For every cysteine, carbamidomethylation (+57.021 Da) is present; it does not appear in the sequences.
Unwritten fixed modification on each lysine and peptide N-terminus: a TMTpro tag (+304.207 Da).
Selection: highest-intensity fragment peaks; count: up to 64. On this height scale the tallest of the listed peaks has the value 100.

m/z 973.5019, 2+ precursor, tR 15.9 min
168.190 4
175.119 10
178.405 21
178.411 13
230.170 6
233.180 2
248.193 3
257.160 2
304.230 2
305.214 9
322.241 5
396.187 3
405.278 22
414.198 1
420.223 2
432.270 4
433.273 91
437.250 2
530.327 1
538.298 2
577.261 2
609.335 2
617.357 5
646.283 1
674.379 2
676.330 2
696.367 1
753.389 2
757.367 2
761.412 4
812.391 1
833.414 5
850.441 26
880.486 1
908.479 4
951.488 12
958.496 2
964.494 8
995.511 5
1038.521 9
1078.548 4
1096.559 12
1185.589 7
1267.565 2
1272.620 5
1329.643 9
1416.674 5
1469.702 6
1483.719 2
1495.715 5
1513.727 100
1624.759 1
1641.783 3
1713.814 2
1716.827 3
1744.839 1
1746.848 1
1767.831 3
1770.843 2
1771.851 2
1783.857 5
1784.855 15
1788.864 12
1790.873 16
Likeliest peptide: QPSGSFSTPGSATYVR (confident)
Mods: only the fixed ones | Molecular formula: C79[13C]7H133N21[15N]2O28 | Theoretical neutral mass: 1944.9866 Da | Precursor mass error: +1.4 ppm | Explained intensity: 72% | Protein's organism: Homo sapiens
Fragment ions: 175.119 is y1 | 257.160 is y2-NH3 | 305.214 is whole tag | 405.278 is a1 | 414.198 is internal-PGSAT | 420.223 is y3-NH3 | 433.273 is b1 | 437.250 is y3 | 530.327 is b2 | 538.298 is y4 | 577.261 is internal-PGSATY | 609.335 is y5 | 617.357 is b3 | 674.379 is b4 | 696.367 is y6 | 753.389 is y7 | 757.367 is y15++ | 761.412 is b5 | 833.414 is y8-NH3 | 850.441 is y8 | 880.486 is a6 | 908.479 is b6 | 951.488 is y9 | 964.494 is prec-H2O++ | 995.511 is b7 | 1038.521 is y10 | 1078.548 is b8-H2O | 1096.559 is b8 | 1185.589 is y11 | 1272.620 is y12 | 1329.643 is y13 | 1416.674 is y14 | 1495.715 is y15-H2O | 1513.727 is y15

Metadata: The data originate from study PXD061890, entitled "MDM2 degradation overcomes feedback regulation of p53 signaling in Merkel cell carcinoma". This one is from Homo sapiens. Proteins were subjected to digestion with trypsin. Instrument: Orbitrap Fusion Lumos, HCD.